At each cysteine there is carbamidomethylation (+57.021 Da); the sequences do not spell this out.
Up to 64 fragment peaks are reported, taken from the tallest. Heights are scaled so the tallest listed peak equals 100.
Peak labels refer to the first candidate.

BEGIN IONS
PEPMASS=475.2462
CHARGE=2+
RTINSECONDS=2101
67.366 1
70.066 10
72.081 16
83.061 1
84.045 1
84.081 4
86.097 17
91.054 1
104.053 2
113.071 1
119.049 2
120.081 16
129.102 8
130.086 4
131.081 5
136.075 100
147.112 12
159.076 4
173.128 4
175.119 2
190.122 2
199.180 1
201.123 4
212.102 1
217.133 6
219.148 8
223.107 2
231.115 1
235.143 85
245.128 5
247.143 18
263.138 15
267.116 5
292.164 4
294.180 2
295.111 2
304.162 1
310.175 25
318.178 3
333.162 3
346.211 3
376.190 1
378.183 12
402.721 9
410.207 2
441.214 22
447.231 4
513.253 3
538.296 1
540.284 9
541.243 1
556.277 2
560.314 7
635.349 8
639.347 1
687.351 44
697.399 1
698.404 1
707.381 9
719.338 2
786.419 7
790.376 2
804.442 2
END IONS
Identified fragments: {"147.11": "y1 +K", "310.18": "y2 +Y", "441.21": "y3 +M", "540.28": "y4 +V", "687.35": "y5 +F", "786.42": "y6 +V", "263.14": "b2 +YV", "410.21": "b3 +F", "129.10": "y1-H2O", "130.09": "y1-NH3", "292.16": "y2-H2O", "245.13": "b2-H2O", "235.14": "a2", "219.15": "VF-CO internal", "231.12": "VM internal", "247.14": "VF internal", "267.12": "MY-CO internal", "295.11": "MY internal", "346.21": "VFV internal", "378.18": "FVM internal", "541.24": "FVMY internal", "72.08": "imm(V)", "84.08": "imm(K-NH3)", "104.05": "imm(M)", "120.08": "imm(F)", "136.08": "imm(Y)"}
Suggested sequence: YVFVMYK
Estimated confidence: high
PTMs: none | Elemental formula: C48H68N8O10S | Theoretical neutral mass: 948.4779 Da | Mass error: -0.1 ppm | Organism: Nezara viridula | Precursor neutral mass: 948.478 Da

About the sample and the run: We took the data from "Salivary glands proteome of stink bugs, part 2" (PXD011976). Organism of origin: Nezara viridula. Recorded for this sample: material: salivary glands; sex and stage: mature female; extract: soluble protein extract, trypsin digest. Proteins were digested with trypsin. Spectra were acquired on Q Exactive Plus.